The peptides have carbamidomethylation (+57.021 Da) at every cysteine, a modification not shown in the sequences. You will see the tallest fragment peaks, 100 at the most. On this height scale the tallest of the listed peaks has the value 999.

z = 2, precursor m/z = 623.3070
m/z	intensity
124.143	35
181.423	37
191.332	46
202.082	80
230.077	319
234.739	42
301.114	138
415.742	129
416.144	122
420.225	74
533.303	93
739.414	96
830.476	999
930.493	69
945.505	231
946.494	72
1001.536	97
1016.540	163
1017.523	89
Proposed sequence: NDADPSIISGTR
Estimated probability: 0.90
Mods: none; Bonds covered: 5 of 11; Protein match: Ketol-acid reductoisomerase (NADP(+)) (ilvC, A0A0D8FW30); Cleavage: one end was not made by the enzyme; Residues the ladder does not order: N1-D2, P5-I7, S9-R12
Peak labels: a2 202.082 | b2 230.077 | b3 301.114 | y8 2+ 415.742 | b4 416.144 | y4 420.225 | y5 533.303 | y8 830.476 | y9 945.505 | y10 1016.540

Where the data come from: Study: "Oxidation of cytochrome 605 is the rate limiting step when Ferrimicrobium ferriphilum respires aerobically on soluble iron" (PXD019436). This one is from Ferrimicrobium acidiphilum DSM 19497. Conditions of this sample: strain: DSM 19497; material: cells. The sample was digested using trypsin. Measured on Orbitrap Fusion (HCD).